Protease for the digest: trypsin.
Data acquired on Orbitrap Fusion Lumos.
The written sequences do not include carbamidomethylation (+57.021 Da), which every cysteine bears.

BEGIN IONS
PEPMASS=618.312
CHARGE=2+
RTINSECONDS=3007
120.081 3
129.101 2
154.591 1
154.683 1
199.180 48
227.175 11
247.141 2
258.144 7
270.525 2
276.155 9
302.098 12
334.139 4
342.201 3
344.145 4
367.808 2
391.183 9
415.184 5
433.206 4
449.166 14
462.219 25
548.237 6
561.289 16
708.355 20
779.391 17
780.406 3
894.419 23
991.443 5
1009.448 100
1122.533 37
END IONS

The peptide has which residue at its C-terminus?
Lysine, i.e. K.

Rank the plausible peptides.
ILDDAFVADEK - very high, 99%

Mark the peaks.
* 276.155 = y2
* 391.183 = y3
* 462.219 = y4
* 561.289 = y5
* 708.355 = y6
* 779.391 = y7
* 894.419 = y8
* 1009.448 = y9
* 1122.533 = y10
* 227.175 = b2
* 342.201 = b3
* 129.101 = y1-H2O
* 258.144 = y2-H2O
* 991.443 = y9-H2O
* 199.180 = a2
* 302.098 = int DDA
* 334.139 = int DAF
* 344.145 = int LDD
* 415.184 = int LDDA
* 433.206 = int DAFV
* 449.166 = int DDAF
* 120.081 = Imm-F